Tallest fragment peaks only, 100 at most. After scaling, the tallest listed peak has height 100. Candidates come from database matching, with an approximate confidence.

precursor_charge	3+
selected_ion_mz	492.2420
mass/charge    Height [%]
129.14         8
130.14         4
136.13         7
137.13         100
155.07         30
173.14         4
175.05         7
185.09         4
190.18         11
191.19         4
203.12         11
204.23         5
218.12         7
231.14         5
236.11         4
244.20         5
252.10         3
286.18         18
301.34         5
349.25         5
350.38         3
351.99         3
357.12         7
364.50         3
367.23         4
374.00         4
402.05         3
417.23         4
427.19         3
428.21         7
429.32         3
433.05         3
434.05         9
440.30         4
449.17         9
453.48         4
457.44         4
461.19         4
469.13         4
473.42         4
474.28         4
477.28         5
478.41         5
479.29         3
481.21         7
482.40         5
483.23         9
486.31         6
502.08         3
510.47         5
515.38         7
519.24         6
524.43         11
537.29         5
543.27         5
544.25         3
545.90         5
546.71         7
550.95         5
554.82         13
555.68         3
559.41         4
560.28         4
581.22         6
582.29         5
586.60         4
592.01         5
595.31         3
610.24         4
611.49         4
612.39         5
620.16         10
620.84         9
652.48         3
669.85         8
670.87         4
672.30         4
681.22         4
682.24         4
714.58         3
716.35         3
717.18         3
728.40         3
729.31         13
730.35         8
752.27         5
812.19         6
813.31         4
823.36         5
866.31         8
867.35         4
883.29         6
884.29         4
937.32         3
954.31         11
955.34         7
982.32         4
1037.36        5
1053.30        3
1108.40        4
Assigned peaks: 155.07 -> y1, 286.18 -> y2, 357.12 -> y3, 428.21 -> y4, 543.27 -> y5, 672.30 -> y6, 729.31 -> y7, 866.31 -> y8, 434.05 -> y8^2, 1037.36 -> y10, 519.24 -> y10^2, 1108.40 -> y11, 554.82 -> y11^2, 620.16 -> y12^2, 669.85 -> y13^2, 236.11 -> b2, 367.23 -> b3, 524.43 -> b10^2, 137.13 -> y1-H2O, 218.12 -> b2-H2O, 477.28 -> b5-H2O, 730.35 -> y7 isotope, 867.35 -> y8 isotope
Proposed peptide: K[Label:13C(6)15N(2)]VMAGNHGEDAAMK[Label:13C(6)15N(2)]
Match probability: 0.99
Mods: a heavy SILAC label on K1 and a heavy SILAC label on K14 | Elemental formula: C47[13C]12H99N15[15N]4O20S2 | Calculated monoisotopic mass: 1473.7039 Da | Precursor error: +0.2 ppm | Share of listed intensity explained: 44% | Bond coverage: 12 of 13 | Species: Homo sapiens | Observed mass: 1473.704 Da

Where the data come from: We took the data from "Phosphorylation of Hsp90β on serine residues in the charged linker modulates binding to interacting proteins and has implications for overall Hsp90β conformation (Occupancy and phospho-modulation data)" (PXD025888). The analysed material came from Homo sapiens. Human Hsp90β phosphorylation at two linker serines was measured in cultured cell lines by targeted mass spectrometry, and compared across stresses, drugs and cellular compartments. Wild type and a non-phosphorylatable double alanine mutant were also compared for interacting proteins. Recorded on Orbitrap Fusion. MS2 resolution: low (0.5 m/z tolerance).